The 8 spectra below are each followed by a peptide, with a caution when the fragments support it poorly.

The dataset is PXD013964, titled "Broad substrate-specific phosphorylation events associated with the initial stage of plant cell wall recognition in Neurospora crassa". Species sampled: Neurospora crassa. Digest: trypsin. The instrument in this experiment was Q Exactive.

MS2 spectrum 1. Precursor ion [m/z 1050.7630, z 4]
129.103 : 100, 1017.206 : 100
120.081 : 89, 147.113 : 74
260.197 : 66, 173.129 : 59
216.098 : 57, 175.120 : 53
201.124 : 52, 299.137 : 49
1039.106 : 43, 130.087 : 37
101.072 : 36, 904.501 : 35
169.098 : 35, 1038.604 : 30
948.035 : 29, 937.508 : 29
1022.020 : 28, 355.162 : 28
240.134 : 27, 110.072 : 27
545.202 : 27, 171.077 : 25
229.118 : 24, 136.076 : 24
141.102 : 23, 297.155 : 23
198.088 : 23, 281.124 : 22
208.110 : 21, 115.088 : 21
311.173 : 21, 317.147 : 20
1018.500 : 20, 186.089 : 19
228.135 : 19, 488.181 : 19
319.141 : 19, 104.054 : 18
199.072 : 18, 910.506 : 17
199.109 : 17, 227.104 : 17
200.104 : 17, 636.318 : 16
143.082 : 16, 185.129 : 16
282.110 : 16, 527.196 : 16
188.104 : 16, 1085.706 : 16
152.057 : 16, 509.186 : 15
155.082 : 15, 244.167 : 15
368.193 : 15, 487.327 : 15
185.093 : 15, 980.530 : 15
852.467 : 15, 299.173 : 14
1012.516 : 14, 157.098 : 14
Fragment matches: 147.11 y(1), 260.20 y(2), 487.33 y(4), 244.17 y(4) 2+, 1085.71 y(10), 1038.60 y(19) 2+, 1018.50 y(37) 4+, 216.10 b(2), 317.15 b(3), 129.10 y(1)-H2O, 130.09 y(1)-NH3, 198.09 b(2)-H2O, 199.07 b(2)-NH3, 299.14 b(3)-H2O, 488.18 b(5)-NH3, 545.20 b(6)-NH3, 101.07 a(1), 188.10 a(2), 228.14 internal-GGL, 299.17 internal-GLQ, 104.05 imm M, 1039.11 y(19) 2+ iso1
Likeliest peptide: QSTMGGLQDDEEVPSRPES(ph)PAPTQRPQDLTLSLANILK picked at isotope +1
Est. probability: 40%
Alternatives: QSTMGGLQDDEEVPS(ph)RPESPAPTQRPQDLTLSLANILK picked at isotope +1 (15%); other (45%)
The doubt is over which residue is modified.

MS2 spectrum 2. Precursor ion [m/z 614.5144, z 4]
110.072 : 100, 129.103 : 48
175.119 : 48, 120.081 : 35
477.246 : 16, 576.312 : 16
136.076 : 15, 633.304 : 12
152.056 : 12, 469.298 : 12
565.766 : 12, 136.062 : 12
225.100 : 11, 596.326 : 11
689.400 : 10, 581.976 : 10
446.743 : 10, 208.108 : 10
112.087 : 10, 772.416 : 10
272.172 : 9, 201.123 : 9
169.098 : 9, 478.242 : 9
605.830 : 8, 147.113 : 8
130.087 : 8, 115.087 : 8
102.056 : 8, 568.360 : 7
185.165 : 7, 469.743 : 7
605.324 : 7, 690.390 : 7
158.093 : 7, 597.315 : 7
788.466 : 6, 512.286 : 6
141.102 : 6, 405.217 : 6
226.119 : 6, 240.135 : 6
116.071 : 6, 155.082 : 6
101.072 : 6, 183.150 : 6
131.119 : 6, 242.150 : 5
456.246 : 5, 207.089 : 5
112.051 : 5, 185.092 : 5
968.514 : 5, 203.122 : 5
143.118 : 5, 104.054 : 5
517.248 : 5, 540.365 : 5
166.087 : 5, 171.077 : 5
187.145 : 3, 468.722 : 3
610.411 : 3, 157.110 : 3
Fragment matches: none made
Likeliest peptide: unknown

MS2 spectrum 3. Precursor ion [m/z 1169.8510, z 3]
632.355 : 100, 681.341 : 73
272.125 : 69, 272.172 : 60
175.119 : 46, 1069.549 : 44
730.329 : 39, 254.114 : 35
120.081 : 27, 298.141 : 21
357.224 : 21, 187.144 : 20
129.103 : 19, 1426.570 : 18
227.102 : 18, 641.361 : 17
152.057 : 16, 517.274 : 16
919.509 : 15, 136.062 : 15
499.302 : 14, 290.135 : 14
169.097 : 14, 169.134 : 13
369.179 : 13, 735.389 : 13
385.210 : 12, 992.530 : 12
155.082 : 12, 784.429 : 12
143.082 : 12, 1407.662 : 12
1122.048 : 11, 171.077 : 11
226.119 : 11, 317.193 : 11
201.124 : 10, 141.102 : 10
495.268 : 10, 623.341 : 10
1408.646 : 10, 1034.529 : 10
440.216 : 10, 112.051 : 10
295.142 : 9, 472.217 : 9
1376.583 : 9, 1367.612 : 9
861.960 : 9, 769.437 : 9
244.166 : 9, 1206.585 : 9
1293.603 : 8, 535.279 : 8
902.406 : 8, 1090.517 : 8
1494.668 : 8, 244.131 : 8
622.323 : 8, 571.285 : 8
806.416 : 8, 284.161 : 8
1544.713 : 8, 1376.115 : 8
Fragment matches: 175.12 y(1), 735.39 y(6), 806.42 y(7), 919.51 y(8), 1034.53 y(9), 1206.59 y(11), 1293.60 y(12), 1407.66 y(13), 1544.71 y(14), 290.14 b(3), 171.08 b(2)-H2O, 272.13 b(3)-H2O, 385.21 b(4)-H2O
Likeliest peptide: TSTISS(ph)VGTGTDTATNTATNHNSGDDLASC(cam)TVLR picked at isotope +2
Est. probability: 35%
Alternatives: TSTIS(ph)SVGTGTDTATNTATNHNSGDDLASC(cam)TVLR picked at isotope +2 (15%); TSTISSVGT(ph)GTDTATNTATNHNSGDDLASC(cam)TVLR picked at isotope +2 (10%); TSTISSVGTGTDTATNT(ph)ATNHNSGDDLASC(cam)TVLR picked at isotope +2 (5%); other (35%)
The doubt is over which residue is modified.

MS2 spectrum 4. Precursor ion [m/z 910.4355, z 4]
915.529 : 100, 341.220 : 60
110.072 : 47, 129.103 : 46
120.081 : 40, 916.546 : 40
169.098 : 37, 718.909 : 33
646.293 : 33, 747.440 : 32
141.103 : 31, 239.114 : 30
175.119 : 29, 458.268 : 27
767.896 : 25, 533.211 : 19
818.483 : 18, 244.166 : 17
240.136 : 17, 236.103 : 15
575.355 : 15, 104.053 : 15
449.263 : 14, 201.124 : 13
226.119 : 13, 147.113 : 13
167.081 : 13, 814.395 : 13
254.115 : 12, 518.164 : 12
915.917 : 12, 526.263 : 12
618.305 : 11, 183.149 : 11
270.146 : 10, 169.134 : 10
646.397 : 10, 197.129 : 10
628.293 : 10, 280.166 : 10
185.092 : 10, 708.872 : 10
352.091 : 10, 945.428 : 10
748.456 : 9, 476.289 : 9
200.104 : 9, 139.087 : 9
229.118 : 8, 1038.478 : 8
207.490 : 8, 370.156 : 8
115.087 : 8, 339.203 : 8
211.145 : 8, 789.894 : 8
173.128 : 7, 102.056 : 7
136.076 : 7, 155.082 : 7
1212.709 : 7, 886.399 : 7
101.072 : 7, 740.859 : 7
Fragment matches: 175.12 y(1), 575.36 y(5), 646.40 y(6), 747.44 y(7), 818.48 y(8), 915.53 y(9), 458.27 y(9) 2+, 1212.71 y(12), 239.11 b(2), 370.16 b(3), 533.21 b(4), 646.29 b(5), 814.40 b(7), 945.43 b(8), 915.92 b(16) 2+, 449.26 y(9)-H2O 2+, 628.29 b(5)-H2O, 618.31 a(5), 141.10 internal-PA-CO, 167.08 internal-PS-H2O, 169.10 internal-PA, 169.13 internal-PV-CO, 173.13 internal-SL-CO, 183.15 internal-IP-CO, 185.09 internal-PS, 197.13 internal-PV, 201.12 internal-SL, 211.15 internal-IP, 270.15 internal-PAT, 352.09 internal-PSS(ph), 102.06 imm E, 104.05 imm M, 110.07 imm H, 120.08 imm F, 136.08 imm Y
Likeliest peptide: HTMYIPAMPVPDHPENPFPSS(ph)PSLPATASSIIR picked at isotope +1
Est. probability: 55%
Alternatives: HTMYIPAMPVPDHPENPFPS(ph)SPSLPATASSIIR picked at isotope +1 (30%); other (15%)
The doubt is over which residue is modified.

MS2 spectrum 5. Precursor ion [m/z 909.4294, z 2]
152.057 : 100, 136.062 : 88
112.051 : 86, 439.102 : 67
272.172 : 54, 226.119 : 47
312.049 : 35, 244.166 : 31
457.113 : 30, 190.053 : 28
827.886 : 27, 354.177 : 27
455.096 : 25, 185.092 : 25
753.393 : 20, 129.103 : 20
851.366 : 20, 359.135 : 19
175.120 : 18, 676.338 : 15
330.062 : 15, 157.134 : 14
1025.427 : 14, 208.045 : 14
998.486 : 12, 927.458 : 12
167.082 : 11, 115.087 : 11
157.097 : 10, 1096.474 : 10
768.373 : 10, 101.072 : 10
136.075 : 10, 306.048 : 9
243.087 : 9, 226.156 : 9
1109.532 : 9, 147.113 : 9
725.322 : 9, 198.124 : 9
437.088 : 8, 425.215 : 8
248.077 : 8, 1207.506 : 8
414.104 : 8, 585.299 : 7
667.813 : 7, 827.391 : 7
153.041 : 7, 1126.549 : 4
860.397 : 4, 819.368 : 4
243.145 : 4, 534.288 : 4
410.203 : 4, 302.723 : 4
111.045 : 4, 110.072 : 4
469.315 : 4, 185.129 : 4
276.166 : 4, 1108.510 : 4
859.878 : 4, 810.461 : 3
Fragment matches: 147.11 y(1), 244.17 y(2), 851.37 y(8), 1025.43 y(10), 1096.47 y(11), 725.32 y(14) 2+, 185.13 b(2), 129.10 y(1)-H2O, 226.16 y(2)-H2O, 585.30 y(6)-H3PO4, 753.39 y(8)-H3PO4, 927.46 y(10)-H3PO4, 998.49 y(11)-H3PO4, 1126.55 y(12)-H3PO4, 1207.51 y(12)-NH3, 676.34 y(14)-H3PO4 2+, 768.37 y(16)-H3PO4 2+, 157.13 a(2), 101.07 imm Q
Likeliest peptide: AIPSPQQASSPAGSQS(ph)PK
Est. probability: 90%
Alternatives: AIPSPQQASSPAGS(ph)QSPK (10%)
The doubt is over which residue is modified.

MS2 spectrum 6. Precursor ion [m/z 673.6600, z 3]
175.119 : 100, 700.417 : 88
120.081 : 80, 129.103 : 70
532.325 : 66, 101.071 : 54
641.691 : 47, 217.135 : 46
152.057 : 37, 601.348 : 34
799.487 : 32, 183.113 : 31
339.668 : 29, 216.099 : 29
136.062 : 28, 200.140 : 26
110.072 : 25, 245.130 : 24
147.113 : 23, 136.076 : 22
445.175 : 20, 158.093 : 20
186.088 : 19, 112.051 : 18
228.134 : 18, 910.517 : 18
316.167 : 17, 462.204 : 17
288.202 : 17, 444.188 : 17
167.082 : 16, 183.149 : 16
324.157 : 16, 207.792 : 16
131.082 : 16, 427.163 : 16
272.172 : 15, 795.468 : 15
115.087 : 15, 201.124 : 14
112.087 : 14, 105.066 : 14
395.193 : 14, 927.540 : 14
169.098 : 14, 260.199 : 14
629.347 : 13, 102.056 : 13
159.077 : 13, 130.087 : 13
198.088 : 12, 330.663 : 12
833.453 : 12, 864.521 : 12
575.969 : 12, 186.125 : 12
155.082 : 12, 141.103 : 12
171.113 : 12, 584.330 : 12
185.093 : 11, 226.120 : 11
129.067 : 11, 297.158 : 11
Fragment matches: 175.12 y(1), 288.20 y(2), 532.33 y(4), 228.13 b(2), 462.20 b(4), 158.09 y(1)-NH3, 601.35 y(5)-H3PO4, 700.42 y(6)-H3PO4, 799.49 y(7)-H3PO4, 927.54 y(8)-H3PO4, 297.16 b(3)-H2O, 444.19 b(4)-H2O, 445.18 b(4)-NH3, 101.07 a(1), 200.14 a(2), 131.08 internal-AS-CO, 159.08 internal-AS, 198.09 internal-SQ-H2O, 216.10 internal-SQ, 217.14 internal-PF-CO, 245.13 internal-PF, 316.17 internal-PFA, 112.09 imm R-NH3, 120.08 imm F
Likeliest peptide: QVSM(ox)PFASQQVVS(ph)PFLR picked at isotope +2
Est. probability: 99%

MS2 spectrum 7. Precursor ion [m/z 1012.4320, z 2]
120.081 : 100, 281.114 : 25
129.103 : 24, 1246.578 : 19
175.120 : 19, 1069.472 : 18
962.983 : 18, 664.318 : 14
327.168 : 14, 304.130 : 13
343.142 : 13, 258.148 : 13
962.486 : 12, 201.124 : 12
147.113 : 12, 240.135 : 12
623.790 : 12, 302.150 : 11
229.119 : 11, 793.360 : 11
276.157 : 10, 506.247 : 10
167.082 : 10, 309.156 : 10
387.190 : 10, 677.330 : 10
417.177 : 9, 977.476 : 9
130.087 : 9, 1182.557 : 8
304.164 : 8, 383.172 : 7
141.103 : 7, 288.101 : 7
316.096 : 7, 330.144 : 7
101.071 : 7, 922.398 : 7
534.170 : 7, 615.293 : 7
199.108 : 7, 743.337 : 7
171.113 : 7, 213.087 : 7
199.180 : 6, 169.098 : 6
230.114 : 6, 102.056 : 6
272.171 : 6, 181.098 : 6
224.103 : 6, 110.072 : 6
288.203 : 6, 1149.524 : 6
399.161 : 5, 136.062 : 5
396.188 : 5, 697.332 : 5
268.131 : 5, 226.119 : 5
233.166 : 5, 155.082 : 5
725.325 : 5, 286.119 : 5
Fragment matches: 175.12 y(1), 793.36 y(8), 922.40 y(9), 1069.47 y(10), 226.12 b(2), 330.14 y(3)-NH3, 101.07 a(1), 102.06 imm E, 120.08 imm F
Likeliest peptide: QPDYS(ph)AIVFEFAGGNGDR picked at isotope +1
Est. probability: 35%
Alternatives: QPDY(ph)SAIVFEFAGGNGDR picked at isotope +1 (20%); other (45%)
The doubt is over which residue is modified.

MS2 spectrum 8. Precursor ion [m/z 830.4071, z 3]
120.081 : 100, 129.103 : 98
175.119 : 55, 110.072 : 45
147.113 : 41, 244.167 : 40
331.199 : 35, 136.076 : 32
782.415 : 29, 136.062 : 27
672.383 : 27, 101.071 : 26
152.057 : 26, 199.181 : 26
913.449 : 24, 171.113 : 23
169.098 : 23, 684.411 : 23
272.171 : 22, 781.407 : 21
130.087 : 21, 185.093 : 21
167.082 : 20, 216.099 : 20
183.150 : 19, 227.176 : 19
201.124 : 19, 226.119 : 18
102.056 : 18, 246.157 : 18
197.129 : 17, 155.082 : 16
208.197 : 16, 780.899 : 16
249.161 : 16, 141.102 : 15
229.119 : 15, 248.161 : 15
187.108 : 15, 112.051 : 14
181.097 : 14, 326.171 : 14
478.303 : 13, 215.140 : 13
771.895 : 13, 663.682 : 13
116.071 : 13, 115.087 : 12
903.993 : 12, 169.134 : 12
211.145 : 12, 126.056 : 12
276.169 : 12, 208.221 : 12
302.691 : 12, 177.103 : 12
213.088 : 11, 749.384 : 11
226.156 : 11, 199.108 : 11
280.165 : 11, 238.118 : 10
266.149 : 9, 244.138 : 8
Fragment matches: 147.11 y(1), 244.17 y(2), 331.20 y(3), 672.38 y(6), 276.17 b(2), 129.10 y(1)-H2O, 130.09 y(1)-NH3, 226.16 y(2)-H2O, 913.45 y(9)-NH3, 216.10 internal-TGG, 101.07 imm Q, 102.06 imm E, 120.08 imm F
Likeliest peptide: FKQALES(ph)QALGFTGGNSPMLSPK picked at isotope +1
Est. probability: 15%
Alternatives: FKQALESQALGFT(ph)GGNSPMLSPK picked at isotope +1 (10%); FKQALESQALGFTGGNS(ph)PMLSPK picked at isotope +1 (10%); other (65%)
The doubt is over which residue is modified.